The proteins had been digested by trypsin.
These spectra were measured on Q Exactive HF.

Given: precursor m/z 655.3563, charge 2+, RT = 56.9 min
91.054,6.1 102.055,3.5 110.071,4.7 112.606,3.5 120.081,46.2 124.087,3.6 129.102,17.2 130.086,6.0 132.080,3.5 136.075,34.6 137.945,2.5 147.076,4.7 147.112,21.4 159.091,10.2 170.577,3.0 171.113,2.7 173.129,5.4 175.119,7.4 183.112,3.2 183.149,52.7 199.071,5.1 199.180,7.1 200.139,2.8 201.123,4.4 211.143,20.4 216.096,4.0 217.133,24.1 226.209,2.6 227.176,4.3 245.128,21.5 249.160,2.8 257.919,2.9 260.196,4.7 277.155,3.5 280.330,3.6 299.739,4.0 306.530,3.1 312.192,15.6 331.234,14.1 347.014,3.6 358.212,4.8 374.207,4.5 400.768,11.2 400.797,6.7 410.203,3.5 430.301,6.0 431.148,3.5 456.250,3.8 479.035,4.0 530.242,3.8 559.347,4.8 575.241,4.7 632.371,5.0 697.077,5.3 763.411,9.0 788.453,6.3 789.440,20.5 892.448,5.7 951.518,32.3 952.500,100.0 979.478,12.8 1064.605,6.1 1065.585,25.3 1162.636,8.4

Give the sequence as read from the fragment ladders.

Precursor m/z 655.3563 at 2+ works out to 1308.698 Da neutral mass.

y series, C-terminal end first, starting from the mass of water plus a proton (19.018):
y1 147.112: +128.094 = K
y2 260.196: +113.084 = L/I
y3 331.234: +71.038 = A
y4 430.301: +99.067 = V
y5 559.347: +129.046 = perhaps E
y7 789.440: +230.093 = possibly E + T, or M + V
y8 952.500: +163.060 = Y
y9 1065.585: +113.085 = L/I
y10 1162.636: +97.051 = P
From the last y ion to the intact peptide (MH+): 147.07 = F

b series, read from the N-terminus, beginning at a proton (1.007):
b2 245.128: +244.121 = possibly F + P, or L/I + M
b3 358.212: +113.084 = L/I
b 979.478: +621.266 = an unresolved gap
Beyond the last b ion, up to the whole peptide (MH+, less water): 312.22 = perhaps R + R

These steps get as far as FPLY<230.093><129.046>VALK, leaving the gaps open. Mass does not tell L from I, so L stands for either.

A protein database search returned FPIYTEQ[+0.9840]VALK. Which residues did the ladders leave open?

The gap of 230.093 is TE, calculated 230.090.
The gap of 129.046 is Q[+0.9840], calculated 129.043.
Whole peptide: calculated 1308.697 Da, measured 1308.698.

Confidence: 99%
Annotated peaks:
imm E	102.055
imm F	120.081
y1-H2O	129.102
y1-NH3	130.086
imm Y	136.075
y1	147.112
internal VA	171.113
internal PI-CO	183.149
internal PI	211.143
a2	217.133
b2	245.128
internal IY-CO	249.160
y2	260.196
internal IY	277.155
y3	331.234
b3	358.212
internal PIY	374.207
y4	430.301
y5	559.347
y7	789.440
y8	952.500
b8	979.478
y9	1065.585
y10	1162.636